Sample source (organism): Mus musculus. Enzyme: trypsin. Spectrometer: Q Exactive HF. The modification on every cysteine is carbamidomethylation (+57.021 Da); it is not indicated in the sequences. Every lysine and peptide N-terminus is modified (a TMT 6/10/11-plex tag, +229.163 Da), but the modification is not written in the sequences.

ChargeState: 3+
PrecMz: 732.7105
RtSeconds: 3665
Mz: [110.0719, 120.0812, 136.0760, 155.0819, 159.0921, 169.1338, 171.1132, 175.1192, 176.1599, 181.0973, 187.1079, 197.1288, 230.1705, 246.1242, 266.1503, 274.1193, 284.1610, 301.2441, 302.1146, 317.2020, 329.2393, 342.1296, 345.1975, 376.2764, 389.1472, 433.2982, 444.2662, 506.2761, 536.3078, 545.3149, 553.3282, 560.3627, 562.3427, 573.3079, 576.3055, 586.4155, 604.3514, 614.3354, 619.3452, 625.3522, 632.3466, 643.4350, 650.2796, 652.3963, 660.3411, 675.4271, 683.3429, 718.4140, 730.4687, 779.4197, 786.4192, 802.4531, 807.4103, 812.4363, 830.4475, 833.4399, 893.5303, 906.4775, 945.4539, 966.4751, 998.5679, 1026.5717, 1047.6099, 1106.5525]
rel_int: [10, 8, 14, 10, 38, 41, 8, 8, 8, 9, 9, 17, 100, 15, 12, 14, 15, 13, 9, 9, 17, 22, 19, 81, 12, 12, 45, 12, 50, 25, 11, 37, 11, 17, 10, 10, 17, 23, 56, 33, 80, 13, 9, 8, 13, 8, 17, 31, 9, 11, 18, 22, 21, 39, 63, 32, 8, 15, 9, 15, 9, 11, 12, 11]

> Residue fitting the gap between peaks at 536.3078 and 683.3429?
Here the gap is 147.0351, a match for methionine (M) with oxidation with its residue mass of 147.0354.

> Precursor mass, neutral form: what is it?
2195.110 Da, the result of (m/z minus 1.00728) times 3.

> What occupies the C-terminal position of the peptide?
K (lysine).

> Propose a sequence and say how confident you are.
VDTSPTPVSWDVM[+15.9949]CK
Estimated probability: 99%

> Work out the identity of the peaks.
376.2764 is y1+; 536.3078 is y2+; 683.3429 is y3+; 329.2393 is b1+; 444.2662 is b2+; 545.3149 is b3+; 632.3466 is b4+; 830.4475 is b6+; 1026.5717 is b8+; 619.3452 is y3-CH4SO+; 718.4140 is y4-CH4SO+; 833.4399 is y5-CH4SO+; 1106.5525 is y7-CH4SO+; 614.3354 is b4-H2O+; 812.4363 is b6-H2O+; 301.2441 is a1+; 604.3514 is a4+; 802.4531 is a6+; 998.5679 is a8+; 266.1503 is internal PVS-H2O; 284.1610 is internal PVS; 389.1472 is internal SWD; 159.0921 is W immonium; 230.1705 is tag ion
Looks chimeric with: DIDSFVPSK [z=2] - 560.3627 is y3+; 573.3079 is b3+; 660.3411 is b4+; 807.4103 is b5+; 893.5303 is y6+; 906.4775 is b6+